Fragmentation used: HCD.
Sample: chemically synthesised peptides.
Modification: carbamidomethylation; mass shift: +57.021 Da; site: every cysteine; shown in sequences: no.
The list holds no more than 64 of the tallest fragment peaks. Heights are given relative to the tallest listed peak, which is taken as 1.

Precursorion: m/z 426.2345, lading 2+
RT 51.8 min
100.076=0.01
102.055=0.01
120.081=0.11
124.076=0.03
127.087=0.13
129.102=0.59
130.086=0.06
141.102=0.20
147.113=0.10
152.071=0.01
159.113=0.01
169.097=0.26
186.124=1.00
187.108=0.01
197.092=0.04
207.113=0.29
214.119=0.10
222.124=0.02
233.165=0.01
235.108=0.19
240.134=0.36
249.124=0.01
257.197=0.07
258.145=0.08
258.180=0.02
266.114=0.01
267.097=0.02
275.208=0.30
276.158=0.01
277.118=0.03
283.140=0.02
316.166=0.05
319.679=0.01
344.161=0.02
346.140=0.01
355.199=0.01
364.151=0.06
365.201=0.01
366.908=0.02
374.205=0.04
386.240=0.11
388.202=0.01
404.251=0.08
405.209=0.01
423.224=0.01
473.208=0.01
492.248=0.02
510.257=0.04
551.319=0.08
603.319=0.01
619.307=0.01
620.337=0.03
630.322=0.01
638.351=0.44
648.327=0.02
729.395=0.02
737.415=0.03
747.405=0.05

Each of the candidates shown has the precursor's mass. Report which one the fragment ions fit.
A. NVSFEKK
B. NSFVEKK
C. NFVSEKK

Answer: A, NVSFEKK. Matches among the b and y ions: 8 for A, 4 for B and 4 for C.

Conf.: confident, 99%
Peak annotations:
  147.113 y1
  275.208 y2
  404.251 y3
  551.319 y4
  638.351 y5
  319.679 y5^2+
  737.415 y6
  214.119 b2
  129.102 y1-H2O
  130.086 y1-NH3
  257.197 y2-H2O
  258.180 y2-NH3
  386.240 y3-H2O
  620.337 y5-H2O
  197.092 b2-NH3
  283.140 b3-H2O
  186.124 a2
  159.113 int VS-CO
  169.097 int VS-H2O
  187.108 int VS
  207.113 int SF-CO
  235.108 int SF
  240.134 int EK-H2O
  249.124 int FE-CO
  258.145 int EK
  277.118 int FE
  346.140 int SFE-H2O
  364.151 int SFE
  492.248 int SFEK
  102.055 E immonium
  120.081 F immonium